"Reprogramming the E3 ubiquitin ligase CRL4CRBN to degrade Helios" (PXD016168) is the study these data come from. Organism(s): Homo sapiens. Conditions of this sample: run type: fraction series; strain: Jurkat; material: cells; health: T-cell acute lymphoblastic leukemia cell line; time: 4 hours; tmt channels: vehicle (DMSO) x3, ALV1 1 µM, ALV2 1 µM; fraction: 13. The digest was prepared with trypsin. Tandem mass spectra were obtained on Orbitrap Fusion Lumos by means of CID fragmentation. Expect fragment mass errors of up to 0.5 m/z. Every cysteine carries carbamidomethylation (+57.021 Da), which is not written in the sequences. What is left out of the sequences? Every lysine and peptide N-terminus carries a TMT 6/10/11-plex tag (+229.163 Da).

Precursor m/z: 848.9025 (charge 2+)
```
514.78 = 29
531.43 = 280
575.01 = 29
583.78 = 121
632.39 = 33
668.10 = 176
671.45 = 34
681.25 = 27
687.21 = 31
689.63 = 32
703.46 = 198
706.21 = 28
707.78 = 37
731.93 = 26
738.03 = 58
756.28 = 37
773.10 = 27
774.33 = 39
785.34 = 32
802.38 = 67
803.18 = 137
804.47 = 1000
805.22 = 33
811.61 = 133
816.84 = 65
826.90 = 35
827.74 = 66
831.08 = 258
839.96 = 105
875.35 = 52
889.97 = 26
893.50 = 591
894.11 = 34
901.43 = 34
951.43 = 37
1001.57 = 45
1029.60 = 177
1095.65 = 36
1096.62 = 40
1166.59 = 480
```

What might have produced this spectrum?
TEAASDPQHPAASEG (99%)

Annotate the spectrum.
893.50: y9, 1095.65: y11, 1166.59: y12, 689.63: b5, 804.47: b6, 901.43: b7, 1029.60: b8, 703.46: b12(2+), 811.61: b14(2+), 671.45: b5-H2O, 1001.57: a8, 531.43: b3 or y6, 583.78: y12(2+) or b9(2+), 668.10: b11(2+) or y7, 839.96: parent-H2O(2+)

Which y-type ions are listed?
y9, y11 and y12.

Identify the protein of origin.
Synaptic vesicle membrane protein VAT-1 homolog (VAT1, Q99536), residues 23 to 37.

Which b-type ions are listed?
b5, b6, b7, b8, b12 and b14.

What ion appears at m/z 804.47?
The signal at m/z 804.47 corresponds to b6, namely the first 6 residues (TEAASD), charge 1+.